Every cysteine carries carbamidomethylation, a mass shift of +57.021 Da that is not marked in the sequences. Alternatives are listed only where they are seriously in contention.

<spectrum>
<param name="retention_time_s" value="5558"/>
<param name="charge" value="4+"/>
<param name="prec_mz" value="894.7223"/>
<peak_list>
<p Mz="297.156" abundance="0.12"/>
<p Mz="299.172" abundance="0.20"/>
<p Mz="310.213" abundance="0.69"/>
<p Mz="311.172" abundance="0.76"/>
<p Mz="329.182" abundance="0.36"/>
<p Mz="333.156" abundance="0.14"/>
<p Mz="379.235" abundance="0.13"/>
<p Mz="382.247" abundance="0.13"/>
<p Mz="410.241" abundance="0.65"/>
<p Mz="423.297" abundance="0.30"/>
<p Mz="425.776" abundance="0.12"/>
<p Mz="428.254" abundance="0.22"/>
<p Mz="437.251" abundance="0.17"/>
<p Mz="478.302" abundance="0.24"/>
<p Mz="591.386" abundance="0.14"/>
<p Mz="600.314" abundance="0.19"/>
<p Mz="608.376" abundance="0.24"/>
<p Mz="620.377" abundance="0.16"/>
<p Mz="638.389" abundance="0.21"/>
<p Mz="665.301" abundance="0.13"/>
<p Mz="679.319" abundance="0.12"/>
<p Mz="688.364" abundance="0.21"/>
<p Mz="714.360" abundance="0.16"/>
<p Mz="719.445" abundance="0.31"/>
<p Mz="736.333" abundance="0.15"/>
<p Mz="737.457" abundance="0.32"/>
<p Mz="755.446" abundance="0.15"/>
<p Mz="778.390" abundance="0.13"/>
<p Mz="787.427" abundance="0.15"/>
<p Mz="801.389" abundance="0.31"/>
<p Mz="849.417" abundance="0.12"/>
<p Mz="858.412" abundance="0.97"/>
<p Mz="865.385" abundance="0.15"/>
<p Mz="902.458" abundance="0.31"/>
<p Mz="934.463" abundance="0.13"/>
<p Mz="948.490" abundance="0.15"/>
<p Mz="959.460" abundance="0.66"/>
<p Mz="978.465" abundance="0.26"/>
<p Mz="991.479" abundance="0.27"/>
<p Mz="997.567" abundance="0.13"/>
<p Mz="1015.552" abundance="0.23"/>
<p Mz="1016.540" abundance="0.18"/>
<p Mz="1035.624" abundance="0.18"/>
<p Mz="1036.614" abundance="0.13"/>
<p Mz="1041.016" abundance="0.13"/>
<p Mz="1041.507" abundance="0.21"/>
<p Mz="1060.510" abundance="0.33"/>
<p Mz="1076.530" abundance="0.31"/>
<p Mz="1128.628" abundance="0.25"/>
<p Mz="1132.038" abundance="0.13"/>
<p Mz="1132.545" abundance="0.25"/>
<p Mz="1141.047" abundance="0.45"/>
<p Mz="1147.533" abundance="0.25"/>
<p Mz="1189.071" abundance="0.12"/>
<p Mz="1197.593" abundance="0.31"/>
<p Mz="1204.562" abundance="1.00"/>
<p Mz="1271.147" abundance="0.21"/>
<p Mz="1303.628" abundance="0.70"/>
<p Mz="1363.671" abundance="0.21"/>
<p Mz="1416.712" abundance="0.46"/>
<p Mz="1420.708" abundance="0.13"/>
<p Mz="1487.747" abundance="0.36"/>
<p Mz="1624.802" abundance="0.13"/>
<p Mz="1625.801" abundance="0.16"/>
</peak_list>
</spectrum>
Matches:
1. IQSVPLVIGQFLEAVDQNHAIVGSTTGSNYYVR [almost certain]
Mods: none | Mass error: +5.1 ppm
Assignments:
internal-IGQ	299.172
internal-VPL	310.213
b3-H2O	311.172
b3	329.182
internal-GQF	333.156
b4-H2O	410.241
internal-PLVI	423.297
b4	428.254
y3	437.251
y4	600.314
internal-PLVIGQ	608.376
b6-H2O	620.377
b6	638.389
y5	714.360
b7-H2O	719.445
b7	737.457
y6	801.389
y7	858.412
y8	959.460
y18^2+	991.479
b10	1035.624
y19^2+	1041.016
y9	1060.510
y20^2+	1076.530
y21-H2O^2+	1132.038
y21-NH3^2+	1132.545
y21^2+	1141.047
y10	1147.533
y22-NH3^2+	1189.071
y22^2+	1197.593
y11	1204.562
y12	1303.628
y25^2+	1363.671
y13	1416.712
y14	1487.747
y15	1624.802
y15 isotope	1625.801

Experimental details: Proteolysis: trypsin. Frag. method: HCD.